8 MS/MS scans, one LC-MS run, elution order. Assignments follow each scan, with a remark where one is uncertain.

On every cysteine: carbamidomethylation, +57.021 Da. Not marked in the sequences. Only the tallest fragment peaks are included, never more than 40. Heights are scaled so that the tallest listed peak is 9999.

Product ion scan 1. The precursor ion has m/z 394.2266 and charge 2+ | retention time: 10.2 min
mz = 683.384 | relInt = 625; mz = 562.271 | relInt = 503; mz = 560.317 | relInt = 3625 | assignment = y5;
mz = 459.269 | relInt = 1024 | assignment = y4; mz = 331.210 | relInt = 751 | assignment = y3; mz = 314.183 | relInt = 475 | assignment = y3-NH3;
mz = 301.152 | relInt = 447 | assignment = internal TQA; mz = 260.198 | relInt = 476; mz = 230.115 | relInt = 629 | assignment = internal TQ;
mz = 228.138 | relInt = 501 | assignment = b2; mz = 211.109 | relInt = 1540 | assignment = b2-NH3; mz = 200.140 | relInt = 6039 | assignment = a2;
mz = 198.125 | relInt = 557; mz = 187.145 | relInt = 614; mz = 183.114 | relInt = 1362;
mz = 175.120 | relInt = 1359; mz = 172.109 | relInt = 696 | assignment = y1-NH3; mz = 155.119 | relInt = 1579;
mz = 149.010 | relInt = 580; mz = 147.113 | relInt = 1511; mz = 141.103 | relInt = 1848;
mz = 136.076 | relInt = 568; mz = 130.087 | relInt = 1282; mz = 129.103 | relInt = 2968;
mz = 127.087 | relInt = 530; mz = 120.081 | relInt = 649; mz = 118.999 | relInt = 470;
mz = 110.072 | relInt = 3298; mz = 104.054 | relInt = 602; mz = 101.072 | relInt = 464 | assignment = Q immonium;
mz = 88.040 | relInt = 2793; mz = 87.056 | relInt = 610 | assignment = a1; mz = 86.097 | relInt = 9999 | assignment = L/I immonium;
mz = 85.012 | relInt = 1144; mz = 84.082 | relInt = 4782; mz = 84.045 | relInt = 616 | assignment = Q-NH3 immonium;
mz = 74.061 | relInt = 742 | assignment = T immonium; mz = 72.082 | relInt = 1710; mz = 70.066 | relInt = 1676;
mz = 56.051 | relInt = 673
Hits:
- NITQAAR[Methyl] - 0.65

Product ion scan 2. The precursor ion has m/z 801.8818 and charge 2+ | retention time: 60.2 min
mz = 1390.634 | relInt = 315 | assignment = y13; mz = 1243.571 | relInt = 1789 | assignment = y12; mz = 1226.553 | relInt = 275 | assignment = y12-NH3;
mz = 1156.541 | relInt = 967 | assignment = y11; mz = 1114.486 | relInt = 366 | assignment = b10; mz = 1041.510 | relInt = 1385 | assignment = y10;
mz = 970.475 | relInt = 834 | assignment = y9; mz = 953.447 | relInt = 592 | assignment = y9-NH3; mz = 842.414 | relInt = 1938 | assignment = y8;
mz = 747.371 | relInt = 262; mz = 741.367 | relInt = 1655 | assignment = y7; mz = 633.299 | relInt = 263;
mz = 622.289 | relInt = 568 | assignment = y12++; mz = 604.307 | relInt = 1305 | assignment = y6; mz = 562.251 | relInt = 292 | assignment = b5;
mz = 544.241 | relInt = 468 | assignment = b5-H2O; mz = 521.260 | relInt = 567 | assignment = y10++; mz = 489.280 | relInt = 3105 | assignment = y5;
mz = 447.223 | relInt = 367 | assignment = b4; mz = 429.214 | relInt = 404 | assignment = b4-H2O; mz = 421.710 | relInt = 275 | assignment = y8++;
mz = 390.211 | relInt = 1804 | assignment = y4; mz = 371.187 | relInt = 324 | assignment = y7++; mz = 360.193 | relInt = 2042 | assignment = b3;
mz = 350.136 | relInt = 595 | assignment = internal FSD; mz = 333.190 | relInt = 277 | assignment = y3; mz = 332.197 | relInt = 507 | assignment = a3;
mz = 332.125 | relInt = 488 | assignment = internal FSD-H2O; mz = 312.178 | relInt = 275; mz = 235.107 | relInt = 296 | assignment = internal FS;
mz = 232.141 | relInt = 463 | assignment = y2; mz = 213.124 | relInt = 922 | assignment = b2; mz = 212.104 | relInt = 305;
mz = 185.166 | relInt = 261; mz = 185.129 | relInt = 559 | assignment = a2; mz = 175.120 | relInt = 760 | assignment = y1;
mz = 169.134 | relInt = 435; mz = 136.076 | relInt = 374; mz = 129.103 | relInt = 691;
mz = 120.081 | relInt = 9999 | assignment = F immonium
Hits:
- [Formyl]-ALFSDAQTHDVGTGR - 0.90
Order not fixed by the main ion series: A1-L2

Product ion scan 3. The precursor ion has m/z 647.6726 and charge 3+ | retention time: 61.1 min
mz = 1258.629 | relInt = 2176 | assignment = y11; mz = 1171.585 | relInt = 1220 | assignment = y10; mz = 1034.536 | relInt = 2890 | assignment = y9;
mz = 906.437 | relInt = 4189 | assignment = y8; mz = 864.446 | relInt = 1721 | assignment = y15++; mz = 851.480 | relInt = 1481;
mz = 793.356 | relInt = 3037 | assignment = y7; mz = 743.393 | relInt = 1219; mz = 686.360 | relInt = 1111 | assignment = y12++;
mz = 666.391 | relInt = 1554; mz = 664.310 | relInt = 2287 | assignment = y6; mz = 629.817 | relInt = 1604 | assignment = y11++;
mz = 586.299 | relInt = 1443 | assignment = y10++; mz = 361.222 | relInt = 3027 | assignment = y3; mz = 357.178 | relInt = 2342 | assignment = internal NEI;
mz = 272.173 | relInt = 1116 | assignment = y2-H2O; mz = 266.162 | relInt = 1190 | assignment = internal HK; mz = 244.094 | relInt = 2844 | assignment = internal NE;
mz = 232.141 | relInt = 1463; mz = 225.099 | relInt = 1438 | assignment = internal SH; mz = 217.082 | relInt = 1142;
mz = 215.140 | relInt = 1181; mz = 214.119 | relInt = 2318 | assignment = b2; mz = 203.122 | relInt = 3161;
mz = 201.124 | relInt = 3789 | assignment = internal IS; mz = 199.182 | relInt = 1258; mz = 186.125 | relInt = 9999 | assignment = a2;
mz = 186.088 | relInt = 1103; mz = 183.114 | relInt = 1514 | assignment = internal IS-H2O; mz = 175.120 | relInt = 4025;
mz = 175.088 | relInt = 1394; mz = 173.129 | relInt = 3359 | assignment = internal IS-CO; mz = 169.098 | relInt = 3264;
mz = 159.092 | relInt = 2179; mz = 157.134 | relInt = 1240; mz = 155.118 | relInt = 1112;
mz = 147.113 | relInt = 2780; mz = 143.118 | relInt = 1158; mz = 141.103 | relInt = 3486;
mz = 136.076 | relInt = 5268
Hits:
- NVNEIISHKLEGMDATR[Methyl] - 0.35
- NVNEIISHKLEGMD[Methyl]ATR - 0.35
The fragments leave the site open.

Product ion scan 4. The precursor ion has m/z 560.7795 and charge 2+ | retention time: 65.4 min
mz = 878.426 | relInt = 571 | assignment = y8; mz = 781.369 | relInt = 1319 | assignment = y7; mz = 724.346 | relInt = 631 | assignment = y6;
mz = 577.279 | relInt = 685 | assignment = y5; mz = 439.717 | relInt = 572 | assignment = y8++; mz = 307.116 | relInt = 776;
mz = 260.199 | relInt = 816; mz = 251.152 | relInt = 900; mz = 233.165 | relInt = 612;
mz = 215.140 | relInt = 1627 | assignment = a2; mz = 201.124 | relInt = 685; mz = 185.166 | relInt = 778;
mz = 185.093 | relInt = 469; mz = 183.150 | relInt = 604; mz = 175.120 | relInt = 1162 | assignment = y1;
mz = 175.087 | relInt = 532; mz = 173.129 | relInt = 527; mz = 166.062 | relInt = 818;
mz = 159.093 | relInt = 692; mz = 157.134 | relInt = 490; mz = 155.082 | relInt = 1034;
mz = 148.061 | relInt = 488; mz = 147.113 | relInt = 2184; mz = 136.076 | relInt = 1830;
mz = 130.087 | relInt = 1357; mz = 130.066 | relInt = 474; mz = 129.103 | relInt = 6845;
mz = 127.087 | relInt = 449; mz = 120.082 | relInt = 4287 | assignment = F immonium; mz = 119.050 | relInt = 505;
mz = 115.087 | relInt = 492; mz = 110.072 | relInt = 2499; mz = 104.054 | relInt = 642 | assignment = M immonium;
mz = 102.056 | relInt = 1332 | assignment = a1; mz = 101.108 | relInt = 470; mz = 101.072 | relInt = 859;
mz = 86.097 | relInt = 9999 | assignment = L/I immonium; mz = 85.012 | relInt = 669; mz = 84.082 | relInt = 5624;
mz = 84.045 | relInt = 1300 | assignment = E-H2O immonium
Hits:
- ELPGFGE[Methyl]AMR - 0.40

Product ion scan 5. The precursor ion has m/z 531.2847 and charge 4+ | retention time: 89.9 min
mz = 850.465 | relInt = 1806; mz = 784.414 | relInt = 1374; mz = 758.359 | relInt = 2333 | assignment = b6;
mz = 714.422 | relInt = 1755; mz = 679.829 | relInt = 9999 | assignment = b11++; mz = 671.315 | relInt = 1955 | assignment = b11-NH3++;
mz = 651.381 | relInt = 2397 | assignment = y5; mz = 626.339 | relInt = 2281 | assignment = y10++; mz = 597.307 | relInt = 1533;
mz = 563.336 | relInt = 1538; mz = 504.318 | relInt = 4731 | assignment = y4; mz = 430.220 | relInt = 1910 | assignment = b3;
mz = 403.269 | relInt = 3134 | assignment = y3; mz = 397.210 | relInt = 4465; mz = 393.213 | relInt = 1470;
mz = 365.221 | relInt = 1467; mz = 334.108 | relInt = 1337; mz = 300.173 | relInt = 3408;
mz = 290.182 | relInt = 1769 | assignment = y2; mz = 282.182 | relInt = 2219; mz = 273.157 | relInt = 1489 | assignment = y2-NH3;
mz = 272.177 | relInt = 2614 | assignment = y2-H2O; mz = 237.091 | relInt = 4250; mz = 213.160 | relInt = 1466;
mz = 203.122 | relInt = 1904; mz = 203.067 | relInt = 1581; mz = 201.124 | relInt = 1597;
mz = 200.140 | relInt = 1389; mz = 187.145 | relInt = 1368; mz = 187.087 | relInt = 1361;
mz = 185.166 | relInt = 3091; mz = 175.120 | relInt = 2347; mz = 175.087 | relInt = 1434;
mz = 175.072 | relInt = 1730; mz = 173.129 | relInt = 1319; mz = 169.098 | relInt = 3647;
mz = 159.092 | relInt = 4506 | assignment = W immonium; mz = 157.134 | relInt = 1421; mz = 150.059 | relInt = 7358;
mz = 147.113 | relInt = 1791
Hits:
- RWSVNDITRDDIFTLTR[Methyl] - 0.75

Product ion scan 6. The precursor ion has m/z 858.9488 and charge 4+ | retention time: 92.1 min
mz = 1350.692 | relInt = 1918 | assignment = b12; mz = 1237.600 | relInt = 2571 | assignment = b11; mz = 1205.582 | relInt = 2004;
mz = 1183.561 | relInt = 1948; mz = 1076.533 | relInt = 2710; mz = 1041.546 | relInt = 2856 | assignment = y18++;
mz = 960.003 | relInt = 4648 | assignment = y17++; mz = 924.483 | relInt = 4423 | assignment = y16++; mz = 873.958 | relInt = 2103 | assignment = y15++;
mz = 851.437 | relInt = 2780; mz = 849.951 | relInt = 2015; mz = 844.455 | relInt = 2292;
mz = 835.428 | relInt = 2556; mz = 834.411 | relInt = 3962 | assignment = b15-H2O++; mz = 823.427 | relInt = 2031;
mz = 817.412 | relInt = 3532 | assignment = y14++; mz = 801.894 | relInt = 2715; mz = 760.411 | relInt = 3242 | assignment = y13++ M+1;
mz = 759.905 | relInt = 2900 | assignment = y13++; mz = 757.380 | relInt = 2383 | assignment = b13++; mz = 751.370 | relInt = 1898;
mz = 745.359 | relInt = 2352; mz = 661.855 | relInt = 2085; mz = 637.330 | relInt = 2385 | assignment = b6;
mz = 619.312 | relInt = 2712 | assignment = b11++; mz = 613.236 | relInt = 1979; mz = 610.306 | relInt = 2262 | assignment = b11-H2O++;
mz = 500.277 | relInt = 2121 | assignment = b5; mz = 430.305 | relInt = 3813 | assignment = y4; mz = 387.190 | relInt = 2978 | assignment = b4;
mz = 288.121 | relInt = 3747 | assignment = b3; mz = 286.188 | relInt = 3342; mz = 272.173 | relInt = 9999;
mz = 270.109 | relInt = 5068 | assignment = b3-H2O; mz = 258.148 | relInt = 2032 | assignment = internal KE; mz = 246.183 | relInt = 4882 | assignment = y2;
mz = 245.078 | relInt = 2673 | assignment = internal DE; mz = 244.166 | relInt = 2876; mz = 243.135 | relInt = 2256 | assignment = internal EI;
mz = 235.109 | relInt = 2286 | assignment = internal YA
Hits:
- ASEVIHKVDEEIYATIDKEDRPNFSDLAVK picked at isotope +1 - 0.90
Order not fixed by the main ion series: A1-E3, K7-E11, K18-D26, L27-A28, V29-K30

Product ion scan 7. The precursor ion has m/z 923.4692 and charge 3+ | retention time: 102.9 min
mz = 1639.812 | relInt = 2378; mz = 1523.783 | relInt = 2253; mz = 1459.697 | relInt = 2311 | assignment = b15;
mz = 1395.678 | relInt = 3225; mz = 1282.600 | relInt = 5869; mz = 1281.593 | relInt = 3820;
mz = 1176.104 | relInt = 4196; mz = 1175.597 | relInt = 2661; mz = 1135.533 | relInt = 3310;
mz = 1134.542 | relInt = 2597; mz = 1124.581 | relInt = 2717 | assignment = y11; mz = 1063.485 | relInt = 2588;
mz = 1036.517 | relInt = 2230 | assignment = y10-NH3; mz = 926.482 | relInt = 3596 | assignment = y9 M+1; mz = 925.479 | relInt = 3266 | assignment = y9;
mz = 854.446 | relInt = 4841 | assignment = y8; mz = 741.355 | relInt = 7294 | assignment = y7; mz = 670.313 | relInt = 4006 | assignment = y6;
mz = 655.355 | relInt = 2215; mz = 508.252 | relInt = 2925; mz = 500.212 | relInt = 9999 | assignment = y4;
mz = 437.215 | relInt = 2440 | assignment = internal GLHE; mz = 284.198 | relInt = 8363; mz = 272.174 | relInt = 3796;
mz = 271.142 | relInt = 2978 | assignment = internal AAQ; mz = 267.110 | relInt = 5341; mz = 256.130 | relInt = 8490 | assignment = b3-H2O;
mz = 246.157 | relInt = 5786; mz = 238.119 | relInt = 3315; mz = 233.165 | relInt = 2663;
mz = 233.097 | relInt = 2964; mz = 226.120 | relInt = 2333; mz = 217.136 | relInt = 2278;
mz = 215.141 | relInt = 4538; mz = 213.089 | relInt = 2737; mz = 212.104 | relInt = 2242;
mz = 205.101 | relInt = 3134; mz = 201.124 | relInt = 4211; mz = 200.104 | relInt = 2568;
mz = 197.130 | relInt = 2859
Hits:
- ATTMEGVDAIGRGEAIAAQAIAGLHENT picked at isotope +1 - 0.90
Order not fixed by the main ion series: A1-A15, I16-A17, A18-Q19, G23-L24, H25-T28

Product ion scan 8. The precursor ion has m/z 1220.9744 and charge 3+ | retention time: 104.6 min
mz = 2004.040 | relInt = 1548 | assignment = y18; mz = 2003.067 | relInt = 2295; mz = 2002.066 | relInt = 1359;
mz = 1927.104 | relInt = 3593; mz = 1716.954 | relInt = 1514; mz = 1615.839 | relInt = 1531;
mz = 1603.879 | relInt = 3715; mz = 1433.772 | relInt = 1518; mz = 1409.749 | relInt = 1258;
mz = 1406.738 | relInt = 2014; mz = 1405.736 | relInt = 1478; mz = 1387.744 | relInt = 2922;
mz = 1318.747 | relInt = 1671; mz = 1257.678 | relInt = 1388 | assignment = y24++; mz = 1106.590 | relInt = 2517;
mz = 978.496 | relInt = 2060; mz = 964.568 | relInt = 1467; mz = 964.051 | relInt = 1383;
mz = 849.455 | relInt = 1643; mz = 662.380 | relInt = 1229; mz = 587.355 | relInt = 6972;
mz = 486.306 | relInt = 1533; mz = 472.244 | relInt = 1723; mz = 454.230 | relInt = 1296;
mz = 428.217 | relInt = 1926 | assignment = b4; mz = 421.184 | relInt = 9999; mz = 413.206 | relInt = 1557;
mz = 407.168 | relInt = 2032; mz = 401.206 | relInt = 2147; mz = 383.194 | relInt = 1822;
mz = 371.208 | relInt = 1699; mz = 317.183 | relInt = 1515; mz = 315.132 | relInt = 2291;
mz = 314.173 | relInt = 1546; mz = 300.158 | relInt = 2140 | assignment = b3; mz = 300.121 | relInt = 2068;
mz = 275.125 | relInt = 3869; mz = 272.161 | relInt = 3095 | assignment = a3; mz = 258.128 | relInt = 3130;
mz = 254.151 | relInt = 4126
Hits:
- IGEQPSDLFASAPAGTLPEKELGM[Oxidation]TVQNITSEIAK picked at isotope +2 - 0.30

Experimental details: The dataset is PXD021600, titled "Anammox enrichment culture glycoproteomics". Organisms in this study: Candidatus Kuenenia stuttgartensis and Candidatus Brocadia sapporoensis. Bead-beating lysis, TCA precipitation, reduction/alkylation, trypsin digestion, HLB desalting, optional ZIC glycopeptide enrichment or in-gel digestion; nanoLC C18 on Q Exactive Plus, DDA top10 (MS2 17K or 140K resolution). Proteolysis: trypsin. The method of fragmentation was HCD.